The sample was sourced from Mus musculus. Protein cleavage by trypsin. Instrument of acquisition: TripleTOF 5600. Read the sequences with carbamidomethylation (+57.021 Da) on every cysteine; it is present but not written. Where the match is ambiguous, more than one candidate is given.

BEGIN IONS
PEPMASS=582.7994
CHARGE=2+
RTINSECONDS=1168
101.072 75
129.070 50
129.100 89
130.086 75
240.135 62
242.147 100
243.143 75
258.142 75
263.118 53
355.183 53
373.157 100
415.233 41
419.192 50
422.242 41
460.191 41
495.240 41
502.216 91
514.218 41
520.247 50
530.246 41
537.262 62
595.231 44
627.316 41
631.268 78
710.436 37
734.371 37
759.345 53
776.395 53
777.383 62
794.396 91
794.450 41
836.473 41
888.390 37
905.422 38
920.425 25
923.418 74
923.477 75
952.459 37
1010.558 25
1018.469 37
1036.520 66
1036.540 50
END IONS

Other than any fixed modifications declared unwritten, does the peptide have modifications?
None to report.

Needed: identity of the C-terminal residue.
Residue: lysine (K).

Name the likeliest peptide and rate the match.
GALEEKDFQK
Match confidence: 99%

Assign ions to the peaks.
a2 = 101.072, y1-H2O = 129.100, y1-NH3 = 130.086, b3 = 242.147, y2-NH3 = 258.142, y3 = 422.242, y4-NH3 = 520.247, y4 = 537.262, y6-H2O = 776.395, y6-NH3 = 777.383, y6 = 794.396, y7-H2O = 905.422, b9 = 1018.469, y8 = 1036.540

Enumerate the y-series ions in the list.
y3, y4, y6 and y8.